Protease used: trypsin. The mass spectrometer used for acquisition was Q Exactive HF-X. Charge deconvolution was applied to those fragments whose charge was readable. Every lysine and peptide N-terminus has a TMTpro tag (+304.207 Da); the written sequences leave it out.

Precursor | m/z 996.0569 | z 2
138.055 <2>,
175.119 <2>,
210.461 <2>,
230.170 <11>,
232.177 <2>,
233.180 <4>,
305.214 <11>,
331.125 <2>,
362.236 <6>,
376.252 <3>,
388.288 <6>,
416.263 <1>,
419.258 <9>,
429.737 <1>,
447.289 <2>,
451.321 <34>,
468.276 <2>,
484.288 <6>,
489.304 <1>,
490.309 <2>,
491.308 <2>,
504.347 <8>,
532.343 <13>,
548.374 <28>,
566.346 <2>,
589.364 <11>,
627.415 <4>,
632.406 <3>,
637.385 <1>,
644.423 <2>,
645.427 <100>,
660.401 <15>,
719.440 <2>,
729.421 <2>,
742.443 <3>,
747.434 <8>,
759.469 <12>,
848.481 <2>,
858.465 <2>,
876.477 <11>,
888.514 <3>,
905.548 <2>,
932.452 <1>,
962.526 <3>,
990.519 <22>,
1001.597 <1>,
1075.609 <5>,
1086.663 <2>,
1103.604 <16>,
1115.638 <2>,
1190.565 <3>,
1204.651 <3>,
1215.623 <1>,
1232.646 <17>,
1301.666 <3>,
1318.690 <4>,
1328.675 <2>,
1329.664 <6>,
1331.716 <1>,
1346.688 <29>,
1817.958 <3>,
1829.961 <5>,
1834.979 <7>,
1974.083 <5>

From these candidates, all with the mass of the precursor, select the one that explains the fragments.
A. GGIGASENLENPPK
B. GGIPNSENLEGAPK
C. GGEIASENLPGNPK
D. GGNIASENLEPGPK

The answer is A. Ion types: b and y; matched: 19 for A, 5 for B, 5 for C and 4 for D.

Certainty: 99%
Fragment ions:
* 305.21 = intact tag
* 331.13 = internal-SEN
* 362.24 = b1+
* 419.26 = b2+
* 451.32 = y1+
* 504.35 = a3+
* 532.34 = b3+
* 548.37 = y2+
* 589.36 = b4+
* 627.42 = y3-H2O+
* 632.41 = a5+
* 645.43 = y3+
* 660.40 = b5+
* 719.44 = a6+
* 729.42 = b6-H2O+
* 742.44 = y4-NH3+
* 747.43 = b6+
* 759.47 = y4+
* 848.48 = a7+
* 858.47 = b7-H2O+
* 876.48 = b7+
* 888.51 = y5+
* 962.53 = a8+
* 990.52 = b8+
* 1001.60 = y6+
* 1075.61 = a9+
* 1103.60 = b9+
* 1115.64 = y7+
* 1204.65 = a10+
* 1215.62 = b10-NH3+
* 1232.65 = b10+
* 1318.69 = a11+
* 1328.68 = b11-H2O+
* 1329.66 = b11-NH3+
* 1331.72 = y9+
* 1346.69 = b11+